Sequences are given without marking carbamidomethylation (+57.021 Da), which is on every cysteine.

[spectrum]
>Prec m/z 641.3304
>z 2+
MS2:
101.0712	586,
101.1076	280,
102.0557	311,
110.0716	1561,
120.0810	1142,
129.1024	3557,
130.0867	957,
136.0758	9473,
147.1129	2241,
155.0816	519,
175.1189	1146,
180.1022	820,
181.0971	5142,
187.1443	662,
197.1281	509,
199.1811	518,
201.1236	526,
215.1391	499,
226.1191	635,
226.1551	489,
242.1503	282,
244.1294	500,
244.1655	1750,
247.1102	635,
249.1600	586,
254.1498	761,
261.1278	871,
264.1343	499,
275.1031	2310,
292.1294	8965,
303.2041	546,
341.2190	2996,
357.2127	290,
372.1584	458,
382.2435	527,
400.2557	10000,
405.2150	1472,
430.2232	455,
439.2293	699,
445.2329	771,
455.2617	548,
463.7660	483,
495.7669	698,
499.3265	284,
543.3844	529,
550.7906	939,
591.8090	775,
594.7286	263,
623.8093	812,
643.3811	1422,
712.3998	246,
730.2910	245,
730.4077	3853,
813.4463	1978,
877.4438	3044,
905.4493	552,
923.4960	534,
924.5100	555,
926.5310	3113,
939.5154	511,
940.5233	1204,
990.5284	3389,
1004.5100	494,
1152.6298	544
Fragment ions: 147.1129 = y1, 303.2041 = y3, 400.2557 = y4, 499.3265 = y5, 643.3811 = y7, 730.4077 = y8, 877.4438 = y9, 439.2293 = y9²⁺, 990.5284 = y10, 495.7669 = y10²⁺, 292.1294 = b2, 405.2150 = b3, 129.1024 = y1-H2O, 130.0867 = y1-NH3, 382.2435 = y4-H2O, 712.3998 = y8-H2O, 813.4463 = y9-CH4SO, 430.2232 = y9-H2O²⁺, 926.5310 = y10-CH4SO, 463.7660 = y10-CH4SO²⁺, 550.7906 = y11-H2O²⁺, 275.1031 = b2-NH3, 264.1343 = a2, 155.0816 = PG internal, 197.1281 = VP internal, 226.1191 = GSV-H2O internal, 242.1503 = QI internal, 244.1294 = GSV internal, 254.1498 = VPG internal, 261.1278 = IM(+15.99) internal, 101.0712 = imm. Q, 101.1076 = imm. K, 136.0758 = imm. Y
Proposed peptide: YQIM(+15.99)SGSVPGVK, confident, 99%
PTMs: oxidation on M4
Formula: C56H92N14O18S
Calculated mass: 1280.6435 Da
Share of listed intensity explained: 70%
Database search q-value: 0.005
Specificity: one end was not made by the enzyme
Residues the ladder does not order: Y1-Q2, G6-S7, G10-V11

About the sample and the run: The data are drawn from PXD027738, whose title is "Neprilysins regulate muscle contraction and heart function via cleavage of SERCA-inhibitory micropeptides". The sample analysed here came from Drosophila melanogaster. Larval homogenates in DDM lysis buffer; anti-GFP MicroBead pull-down; on-column reduction, alkylation and trypsin/LysC digestion; nano-RP C18 LC, 60 min gradient; Q Exactive Plus Orbitrap with HCD; label-free quantification. Experimental condition: material: third instar larvae; genotype: mef2-Gal4 > UAS-Nep4A::roGFP (muscle overexpression of GFP-tagged Nep4); treatment: bait: Nep4A::roGFP; extract: anti-GFP pull-down, on-bead tryptic digest. Proteins were proteolysed with trypsin.